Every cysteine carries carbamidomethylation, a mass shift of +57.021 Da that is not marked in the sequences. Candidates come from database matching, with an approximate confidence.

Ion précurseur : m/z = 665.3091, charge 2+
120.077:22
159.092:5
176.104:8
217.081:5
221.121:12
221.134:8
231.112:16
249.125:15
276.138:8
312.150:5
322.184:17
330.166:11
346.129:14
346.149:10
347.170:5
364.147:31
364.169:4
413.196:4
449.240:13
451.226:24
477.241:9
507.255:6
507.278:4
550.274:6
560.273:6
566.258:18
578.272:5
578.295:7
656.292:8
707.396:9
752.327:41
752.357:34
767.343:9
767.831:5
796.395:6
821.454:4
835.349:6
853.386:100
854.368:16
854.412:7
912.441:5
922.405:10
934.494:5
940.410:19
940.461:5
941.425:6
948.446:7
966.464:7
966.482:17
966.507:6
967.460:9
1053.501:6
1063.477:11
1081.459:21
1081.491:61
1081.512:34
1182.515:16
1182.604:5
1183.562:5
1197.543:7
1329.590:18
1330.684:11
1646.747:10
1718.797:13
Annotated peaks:
322.184	y2
451.226	y3
566.258	y4
752.327	y5
853.386	y6
966.464	y7
1081.491	y8
249.125	b2
364.147	b3
477.241	b4
578.272	b5
948.446	y7-H2O
1063.477	y8-H2O
231.112	b2-H2O
560.273	b5-H2O
449.240	a4
656.292	parent-H2O++
217.081	int TD
330.166	int TDL
159.092	W immonium
Candidates, best first:
- FTDLTWDEFR [0.99]
Mods: none; Chemical formula: C62H84N14O19; Calculated monoisotopic mass: 1328.6037 Da; Mass error: -0.1 ppm; Intensity explained: 48%; Backbone bonds with an ion: 7 of 9; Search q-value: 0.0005; Measured neutral mass: 1328.604 Da; Order not shown by the fragments: F1-T2, F9-R10

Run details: The protease here was trypsin. Data acquired on TripleTOF 5600.